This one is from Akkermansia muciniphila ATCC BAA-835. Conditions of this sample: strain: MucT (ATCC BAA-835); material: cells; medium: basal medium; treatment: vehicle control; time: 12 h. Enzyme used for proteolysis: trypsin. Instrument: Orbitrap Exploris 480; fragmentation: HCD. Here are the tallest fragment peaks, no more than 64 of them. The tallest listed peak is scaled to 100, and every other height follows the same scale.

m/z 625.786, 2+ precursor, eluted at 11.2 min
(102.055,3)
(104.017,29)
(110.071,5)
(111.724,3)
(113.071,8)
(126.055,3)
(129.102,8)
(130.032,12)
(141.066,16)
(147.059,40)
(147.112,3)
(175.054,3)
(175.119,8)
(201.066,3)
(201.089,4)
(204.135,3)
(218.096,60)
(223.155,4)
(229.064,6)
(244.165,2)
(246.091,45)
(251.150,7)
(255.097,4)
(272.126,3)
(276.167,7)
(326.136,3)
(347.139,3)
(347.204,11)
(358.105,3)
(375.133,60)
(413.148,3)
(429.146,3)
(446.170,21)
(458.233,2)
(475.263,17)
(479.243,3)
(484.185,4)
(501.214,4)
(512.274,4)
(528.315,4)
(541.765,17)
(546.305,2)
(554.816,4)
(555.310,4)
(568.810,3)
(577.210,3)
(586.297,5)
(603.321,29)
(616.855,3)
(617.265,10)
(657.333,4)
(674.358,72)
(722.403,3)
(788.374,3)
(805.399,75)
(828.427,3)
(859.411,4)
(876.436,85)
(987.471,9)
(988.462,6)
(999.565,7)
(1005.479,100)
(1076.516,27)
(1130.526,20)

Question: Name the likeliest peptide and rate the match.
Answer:
1. C(pam)AEAMAQQATR: 90%

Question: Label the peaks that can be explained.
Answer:
1005.479 y9+
876.436 y8+
805.399 y7+
674.358 y6+
375.133 b3+
218.096 a2+
246.091 b2+
147.059 a1+
603.321 y5+
1076.516 y10+
446.170 b4+
475.263 y4+
347.204 y3+
987.471 y9-H2O+
175.119 y1+
276.167 y2+
586.297 y5-NH3+
657.333 y6-NH3+
201.089 int AE
859.411 y8-NH3+
272.126 int AEA
788.374 y7-NH3+
102.055 imm. E
347.139 a3+
577.210 b5+
458.233 y4-NH3+

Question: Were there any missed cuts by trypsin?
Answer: It has none.

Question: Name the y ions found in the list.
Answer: y1, y2, y3, y4, y5, y6, y7, y8, y9 and y10.

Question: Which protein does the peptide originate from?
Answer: FAD dependent oxidoreductase (Amuc_0116, B2ULR7), residues 520 to 530.